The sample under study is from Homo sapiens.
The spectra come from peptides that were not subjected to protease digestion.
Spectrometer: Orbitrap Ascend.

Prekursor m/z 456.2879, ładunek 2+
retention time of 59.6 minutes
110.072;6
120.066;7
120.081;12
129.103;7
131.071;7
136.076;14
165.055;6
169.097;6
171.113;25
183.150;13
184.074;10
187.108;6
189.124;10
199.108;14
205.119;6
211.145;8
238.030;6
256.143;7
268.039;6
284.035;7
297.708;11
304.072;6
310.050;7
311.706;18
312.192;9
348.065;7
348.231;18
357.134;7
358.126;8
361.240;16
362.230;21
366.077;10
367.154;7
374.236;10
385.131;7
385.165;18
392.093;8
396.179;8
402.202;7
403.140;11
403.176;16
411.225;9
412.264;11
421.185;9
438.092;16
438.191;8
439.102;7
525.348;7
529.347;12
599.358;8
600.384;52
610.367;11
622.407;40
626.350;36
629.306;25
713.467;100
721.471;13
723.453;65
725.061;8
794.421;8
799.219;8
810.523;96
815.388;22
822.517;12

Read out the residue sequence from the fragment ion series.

The precursor has m/z 456.2879 and charge 2+, which gives a neutral mass of 910.561 Da.

Stepping through the y ions from the C-terminus, beginning from water plus a proton (19.018):
y2 189.124: +170.106 = maybe A + V, or G + L/I; order not shown
y 529.347: +340.223 = residues not identified by this step
y 600.384: +71.037 = A
y 713.467: +113.083 = L/I
y 810.523: +97.056 = P
Last y ion to MH+: 101.05 = T

b-ion ladder, read starting at the N-terminus, from a single proton (1.007):
b2 199.108: +198.101 = maybe P + T; order not shown
b3 312.192: +113.084 = L/I
b 610.367: +298.175 = residues not identified by this step
b 723.453: +113.086 = L/I
b 822.517: +99.064 = V
The whole peptide (MH+ - H2O) lies 71.04 above the last b ion, matching A

b 610.367 plus y 529.347 differs from the neutral mass plus two protons by 227.14 = maybe A + R, or L/I + N, or Q + V; order not shown

Result: TPLA[227.14]LVA, incomplete where a mass is shown. L stands for leucine or isoleucine, which have the same mass.

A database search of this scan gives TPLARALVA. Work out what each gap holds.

RA weighs 227.138, for the gap of 227.14.
The whole peptide comes to 910.560 Da, against 910.561 measured.

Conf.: 0.99
Fragment matches: 189.124 = y2, 529.347 = y5, 600.384 = y6, 713.467 = y7, 810.523 = y8, 199.108 = b2, 312.192 = b3, 610.367 = b6, 723.453 = b7, 362.230 = b7^2+, 822.517 = b8, 171.113 = a2, 183.150 = internal-PL-CO, 211.145 = internal-PL, 412.264 = internal-LARA, 622.407 = internal-PLARAL